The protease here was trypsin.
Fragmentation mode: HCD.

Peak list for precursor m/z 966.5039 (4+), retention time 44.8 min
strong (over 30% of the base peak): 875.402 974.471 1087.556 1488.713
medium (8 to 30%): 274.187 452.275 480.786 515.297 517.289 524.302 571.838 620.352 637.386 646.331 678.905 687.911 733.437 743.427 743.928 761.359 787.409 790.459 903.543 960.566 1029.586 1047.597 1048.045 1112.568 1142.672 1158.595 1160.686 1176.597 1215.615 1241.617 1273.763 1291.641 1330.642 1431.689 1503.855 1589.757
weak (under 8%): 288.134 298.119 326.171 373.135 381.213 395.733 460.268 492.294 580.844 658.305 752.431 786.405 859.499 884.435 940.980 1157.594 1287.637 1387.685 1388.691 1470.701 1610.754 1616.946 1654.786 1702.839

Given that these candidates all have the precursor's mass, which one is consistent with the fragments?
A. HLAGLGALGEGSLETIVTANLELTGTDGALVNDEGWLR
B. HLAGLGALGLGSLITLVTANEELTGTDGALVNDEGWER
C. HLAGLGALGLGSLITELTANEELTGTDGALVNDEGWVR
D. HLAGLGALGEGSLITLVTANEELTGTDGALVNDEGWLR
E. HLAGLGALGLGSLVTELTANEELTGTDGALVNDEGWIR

Option: C; peptide: HLAGLGALGLGSLITELTANEELTGTDGALVNDEGWVR.

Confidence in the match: confident
Interpreted peaks:
274.187  y2
373.135  internal-NEE
395.733  b9²⁺
452.275  b10²⁺
460.268  y3
480.786  b11²⁺
492.294  b5
515.297  b12-H2O²⁺
517.289  y4
524.302  b12²⁺
571.838  b13-H2O²⁺
580.844  b13²⁺
620.352  b7
637.386  b14²⁺
646.331  y5
678.905  b15-H2O²⁺
687.911  b15²⁺
733.437  b8
743.427  b16-H2O²⁺
743.928  b16-H2O²⁺ isotope
752.431  b16²⁺
761.359  y6
790.459  b9
859.499  b18²⁺
875.402  y7
903.543  b10
960.566  b11
974.471  y8
1029.586  b12-H2O
1047.597  b12
1087.556  y9
1142.672  b13-H2O
1158.595  y10
1160.686  b13
1215.615  y11
1273.763  b14
1330.642  y12
1431.689  y13
1470.701  y14-H2O
1488.713  y14
1503.855  b16
1589.757  y15
1616.946  b17
1702.839  y16